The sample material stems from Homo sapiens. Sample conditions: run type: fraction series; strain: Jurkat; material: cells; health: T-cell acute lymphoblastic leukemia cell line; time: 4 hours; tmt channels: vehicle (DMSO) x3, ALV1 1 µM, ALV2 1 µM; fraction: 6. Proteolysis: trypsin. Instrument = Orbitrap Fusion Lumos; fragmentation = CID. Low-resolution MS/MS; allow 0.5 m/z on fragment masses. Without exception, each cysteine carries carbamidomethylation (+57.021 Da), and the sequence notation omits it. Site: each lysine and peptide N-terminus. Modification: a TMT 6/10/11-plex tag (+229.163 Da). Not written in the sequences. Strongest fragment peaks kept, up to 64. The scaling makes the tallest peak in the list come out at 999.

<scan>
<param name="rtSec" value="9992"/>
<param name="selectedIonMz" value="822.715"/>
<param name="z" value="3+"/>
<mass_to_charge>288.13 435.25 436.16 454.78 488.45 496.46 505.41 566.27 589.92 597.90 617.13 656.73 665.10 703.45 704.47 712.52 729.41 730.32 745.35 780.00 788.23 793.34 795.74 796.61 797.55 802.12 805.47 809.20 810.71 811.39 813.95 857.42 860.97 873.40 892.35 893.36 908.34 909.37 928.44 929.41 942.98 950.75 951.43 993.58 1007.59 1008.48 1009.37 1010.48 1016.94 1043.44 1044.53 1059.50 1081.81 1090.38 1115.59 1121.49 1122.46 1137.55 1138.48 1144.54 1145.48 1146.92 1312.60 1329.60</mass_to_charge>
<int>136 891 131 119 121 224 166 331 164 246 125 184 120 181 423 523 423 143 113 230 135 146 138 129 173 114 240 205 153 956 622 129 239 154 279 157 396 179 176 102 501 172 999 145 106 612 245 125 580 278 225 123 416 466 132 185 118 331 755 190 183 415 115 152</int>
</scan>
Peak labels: 288.13 = y2, 435.25 = y3, 436.16 = y3 iso1, 566.27 = y4, 597.90 = b9^2, 703.45 = b11-18^2, 712.52 = b11^2, 729.41 = y5 or y12^2, 780.00 = y13^2, 805.47 = b13^2, 809.20 = b5, 857.42 = y6, 908.34 = b6, 909.37 = b6 iso1, 928.44 = y7, 929.41 = y7 iso1, 1007.59 = b16-18^2, 1043.44 = y8, 1044.53 = y8 iso1, 1090.38 = b17^2, 1137.55 = b8 or b18-18^2, 1144.54 = y9, 1146.92 = b18^2, 1312.60 = y11-17, 1329.60 = y11
Call: DM(+15.99)GEMVTQGQTDAQYMFLR
P(correct): 65%
Lower-ranked matches: DMGEM(+15.99)VTQGQTDAQYMFLR (prob. 35%)
These differ only in where the modification sits.
Protein: Spectrin beta chain, non-erythrocytic 1 (SPTBN1, Q01082)
Residues: 1123-1141
Protein's organism: Homo sapiens
Neutral mass: 2465.123 Da